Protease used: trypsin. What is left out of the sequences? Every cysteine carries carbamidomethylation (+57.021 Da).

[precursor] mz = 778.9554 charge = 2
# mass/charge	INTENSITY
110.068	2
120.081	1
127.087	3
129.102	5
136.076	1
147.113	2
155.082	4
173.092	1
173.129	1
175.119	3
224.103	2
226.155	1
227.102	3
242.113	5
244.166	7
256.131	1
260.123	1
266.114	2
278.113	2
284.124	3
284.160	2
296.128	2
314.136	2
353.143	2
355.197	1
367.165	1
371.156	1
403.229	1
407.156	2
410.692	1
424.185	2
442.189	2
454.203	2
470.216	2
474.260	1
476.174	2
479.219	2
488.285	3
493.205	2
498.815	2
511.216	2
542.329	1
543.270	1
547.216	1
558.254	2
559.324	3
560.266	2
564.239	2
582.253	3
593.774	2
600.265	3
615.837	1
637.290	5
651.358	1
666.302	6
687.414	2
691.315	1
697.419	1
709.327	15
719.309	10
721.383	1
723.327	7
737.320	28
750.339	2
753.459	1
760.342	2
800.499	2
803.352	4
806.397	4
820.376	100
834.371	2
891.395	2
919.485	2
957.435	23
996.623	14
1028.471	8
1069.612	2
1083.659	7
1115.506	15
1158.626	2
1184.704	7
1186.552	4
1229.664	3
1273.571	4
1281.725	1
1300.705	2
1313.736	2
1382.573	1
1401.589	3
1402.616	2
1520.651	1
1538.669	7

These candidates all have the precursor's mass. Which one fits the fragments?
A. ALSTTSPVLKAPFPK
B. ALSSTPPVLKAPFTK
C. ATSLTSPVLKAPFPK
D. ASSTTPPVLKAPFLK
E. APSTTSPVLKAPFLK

C fits best.

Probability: 0.99
Peak labels:
  147.113 y1+
  244.166 y2+
  488.285 y4+
  559.324 y5+
  687.414 y6+
  800.499 y7+
  996.623 y9+
  498.815 y9++
  1083.659 y10+
  542.329 y10++
  1184.704 y11+
  173.092 b2+
  260.123 b3+
  474.260 b5+
  1069.612 b11+
  1313.736 b13+
  129.102 y1-H2O+
  226.155 y2-H2O+
  155.082 b2-H2O+
  242.113 b3-H2O+
  355.197 b4-H2O+
  543.270 b6-H2O+
  120.081 Imm-F